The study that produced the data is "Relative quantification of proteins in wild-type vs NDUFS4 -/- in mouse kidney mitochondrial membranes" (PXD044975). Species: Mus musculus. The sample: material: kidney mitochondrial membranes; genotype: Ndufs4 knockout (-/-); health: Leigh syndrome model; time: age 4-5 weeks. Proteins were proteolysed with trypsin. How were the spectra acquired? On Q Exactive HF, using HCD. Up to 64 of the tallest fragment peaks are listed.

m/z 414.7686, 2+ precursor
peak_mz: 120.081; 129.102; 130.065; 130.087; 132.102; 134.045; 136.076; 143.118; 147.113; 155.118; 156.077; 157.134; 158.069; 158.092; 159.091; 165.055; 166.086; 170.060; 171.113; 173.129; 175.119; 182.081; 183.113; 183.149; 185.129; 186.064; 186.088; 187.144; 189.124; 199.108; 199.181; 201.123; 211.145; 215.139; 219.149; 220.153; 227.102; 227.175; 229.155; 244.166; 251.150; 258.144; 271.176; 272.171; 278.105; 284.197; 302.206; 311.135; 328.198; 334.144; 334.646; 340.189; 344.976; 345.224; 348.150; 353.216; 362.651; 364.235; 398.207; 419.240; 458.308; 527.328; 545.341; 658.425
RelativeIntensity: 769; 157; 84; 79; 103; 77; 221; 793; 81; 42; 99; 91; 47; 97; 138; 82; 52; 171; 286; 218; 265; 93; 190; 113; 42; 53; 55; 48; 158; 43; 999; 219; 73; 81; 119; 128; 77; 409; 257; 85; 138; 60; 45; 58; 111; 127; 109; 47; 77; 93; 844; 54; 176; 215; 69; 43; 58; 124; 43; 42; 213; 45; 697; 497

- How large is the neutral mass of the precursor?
  827.523 Da [(m/z − 1.00728) × 2].

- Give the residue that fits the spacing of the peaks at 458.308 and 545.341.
  The observed gap, 87.033, agrees with the residue mass of serine (S), 87.032.

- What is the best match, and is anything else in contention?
  GLLSIGLR
P(correct): 99%

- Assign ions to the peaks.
  y(1) (175.119) | y(3) (345.224) | y(4) (458.308) | y(5) (545.341) | y(6) (658.425) | b(2) (171.113) | b(3) (284.197) | y(1)-NH3 (158.092) | y(2)-NH3 (271.176) | y(3)-NH3 (328.198) | y(5)-H2O (527.328) | b(4)-H2O (353.216) | a(2) (143.118) | internal SIG (258.144)

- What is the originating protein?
  Medium-chain acyl-CoA ligase ACSF2, mitochondrial (Acsf2, Q8VCW8), residues 115 to 122.

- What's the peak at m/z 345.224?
  The signal at m/z 345.224 is annotated y(3): the last 3 residues (GLR), charge 1+.